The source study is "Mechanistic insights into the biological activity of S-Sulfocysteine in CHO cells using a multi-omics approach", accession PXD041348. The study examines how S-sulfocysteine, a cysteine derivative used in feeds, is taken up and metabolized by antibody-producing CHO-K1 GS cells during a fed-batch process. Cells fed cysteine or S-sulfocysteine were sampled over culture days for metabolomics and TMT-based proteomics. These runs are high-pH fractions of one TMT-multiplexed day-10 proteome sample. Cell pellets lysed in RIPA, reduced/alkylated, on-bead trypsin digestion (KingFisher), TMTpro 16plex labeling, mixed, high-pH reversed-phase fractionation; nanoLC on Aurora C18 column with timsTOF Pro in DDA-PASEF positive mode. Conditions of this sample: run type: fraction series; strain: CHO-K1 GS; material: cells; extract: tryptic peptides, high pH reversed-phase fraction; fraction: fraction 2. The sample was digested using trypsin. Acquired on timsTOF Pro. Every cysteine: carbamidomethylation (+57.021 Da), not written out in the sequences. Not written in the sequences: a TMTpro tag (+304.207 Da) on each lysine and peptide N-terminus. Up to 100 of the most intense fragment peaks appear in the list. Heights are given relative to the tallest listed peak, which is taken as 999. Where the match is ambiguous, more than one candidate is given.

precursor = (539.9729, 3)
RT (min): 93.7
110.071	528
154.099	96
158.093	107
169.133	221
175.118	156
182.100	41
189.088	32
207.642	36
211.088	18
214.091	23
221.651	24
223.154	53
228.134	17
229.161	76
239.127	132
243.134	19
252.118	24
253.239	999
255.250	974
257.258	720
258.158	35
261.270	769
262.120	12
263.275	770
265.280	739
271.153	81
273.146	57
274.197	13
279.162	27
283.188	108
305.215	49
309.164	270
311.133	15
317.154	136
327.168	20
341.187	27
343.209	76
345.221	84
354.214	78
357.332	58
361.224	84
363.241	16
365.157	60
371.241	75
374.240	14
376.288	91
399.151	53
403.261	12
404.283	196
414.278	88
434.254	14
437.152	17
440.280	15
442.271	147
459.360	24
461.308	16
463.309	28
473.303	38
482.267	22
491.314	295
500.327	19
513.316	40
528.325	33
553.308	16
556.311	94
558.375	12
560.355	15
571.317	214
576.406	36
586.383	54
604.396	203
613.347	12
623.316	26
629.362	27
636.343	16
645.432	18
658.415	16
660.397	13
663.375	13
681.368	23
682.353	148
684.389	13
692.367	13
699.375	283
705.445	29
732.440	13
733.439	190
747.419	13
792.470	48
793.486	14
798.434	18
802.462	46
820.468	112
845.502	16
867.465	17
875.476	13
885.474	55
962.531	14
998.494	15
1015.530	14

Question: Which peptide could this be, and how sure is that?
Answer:
1. VSLESVQAEPVR | 99%

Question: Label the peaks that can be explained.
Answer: 158.093 y1-NH3; 175.118 y1; 305.215 intact tag; 341.187 y6-H2O++; 354.214 y3-NH3; 371.241 y3; 376.288 a1; 404.283 b1; 473.303 b2-H2O; 482.267 y4-H2O; 491.314 b2; 553.308 y5-H2O; 571.317 y5; 576.406 a3; 586.383 b3-H2O; 604.396 b3; 681.368 y6-H2O; 682.353 y6-NH3; 699.375 y6; 705.445 a4; 733.439 b4; 792.470 a5; 802.462 b5-H2O; 820.468 b5; 867.465 y8-H2O; 885.474 y8

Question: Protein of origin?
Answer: Proliferation marker protein Ki-67 isoform X4 (Mki67, A0A9J7JL39), residues 2696 to 2707; the same sequence is also encoded elsewhere (other genes: 2).